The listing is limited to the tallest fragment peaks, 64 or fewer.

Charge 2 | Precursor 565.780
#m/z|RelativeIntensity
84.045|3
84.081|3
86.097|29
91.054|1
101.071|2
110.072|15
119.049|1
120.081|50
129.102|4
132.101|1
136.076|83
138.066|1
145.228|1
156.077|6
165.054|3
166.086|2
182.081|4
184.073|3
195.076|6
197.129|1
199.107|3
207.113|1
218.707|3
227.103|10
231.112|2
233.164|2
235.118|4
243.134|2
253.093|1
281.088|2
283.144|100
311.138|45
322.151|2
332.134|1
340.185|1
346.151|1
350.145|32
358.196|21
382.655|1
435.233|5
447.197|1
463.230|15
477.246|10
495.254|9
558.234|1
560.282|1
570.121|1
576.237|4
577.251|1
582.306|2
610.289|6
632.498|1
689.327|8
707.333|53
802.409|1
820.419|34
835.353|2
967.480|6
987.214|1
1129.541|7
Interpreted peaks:
- 132.101: y1
- 358.196: y3
- 495.254: y4
- 707.333: y6
- 820.419: y7
- 967.480: y8
- 311.138: b2
- 243.134: y2-H2O
- 340.185: y3-H2O
- 477.246: y4-H2O
- 689.327: y6-H2O
- 802.409: y7-H2O
- 283.144: a2
- 199.107: PE-CO internal
- 227.103: PE internal
- 235.118: HP internal
- 253.093: DH internal
- 350.145: PDH internal
- 447.197: PDHP internal
- 463.230: LPDH internal
- 576.237: PDHPE internal
- 84.045: imm(E-H2O)
- 86.097: imm(L/I)
- 110.072: imm(H)
- 120.081: imm(F)
- 136.076: imm(Y)
Best match: YFLPDHPEL
Match confidence: 0.99
Chemical formula: C55H75N11O15
Monoisotopic mass: 1129.5444 Da
Matched intensity: 87%
Protein match: Serine/threonine-protein kinase ATR (ATR, Q13535)
Observed mass: 1129.545 Da

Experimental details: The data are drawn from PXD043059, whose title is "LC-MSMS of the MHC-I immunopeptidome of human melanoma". Organism of origin: Homo sapiens. Measurement was carried out with no protease digestion. The mass spectrometer was orbitrap.